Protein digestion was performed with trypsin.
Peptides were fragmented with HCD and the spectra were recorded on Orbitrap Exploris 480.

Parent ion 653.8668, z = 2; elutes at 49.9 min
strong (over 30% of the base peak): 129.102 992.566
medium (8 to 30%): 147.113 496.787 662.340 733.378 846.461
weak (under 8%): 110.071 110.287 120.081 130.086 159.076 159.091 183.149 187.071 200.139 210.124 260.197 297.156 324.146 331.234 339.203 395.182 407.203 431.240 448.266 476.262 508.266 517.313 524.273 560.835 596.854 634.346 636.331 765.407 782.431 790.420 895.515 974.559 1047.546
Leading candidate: DAKPLQHWALK
Confidence: firm, 99%
PTMs: none
Elemental formula: C61H95N17O15
Error: -0.2 ppm
Bonds covered: 8 of 10
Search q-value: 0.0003
Neutral mass: 1305.719 Da
Fragment annotation: {"110.071": "imm H", "129.102": "y1-H2O", "130.086": "y1-NH3", "147.113": "y1", "159.076": "a2", "159.091": "imm W", "187.071": "b2", "200.139": "AK internal", "260.197": "y2", "297.156": "b3-H2O", "324.146": "HW internal", "331.234": "y3", "339.203": "PLQ internal", "395.182": "HWA internal", "448.266": "y7++", "476.262": "PLQH internal", "496.787": "y8++", "508.266": "HWAL internal", "517.313": "y4", "524.273": "b9++", "560.835": "y9++", "636.331": "b6-NH3", "662.340": "PLQHW internal", "733.378": "PLQHWA internal", "765.407": "y6-NH3", "782.431": "y6", "790.420": "b7", "895.515": "y7", "992.566": "y8", "1047.546": "b9"}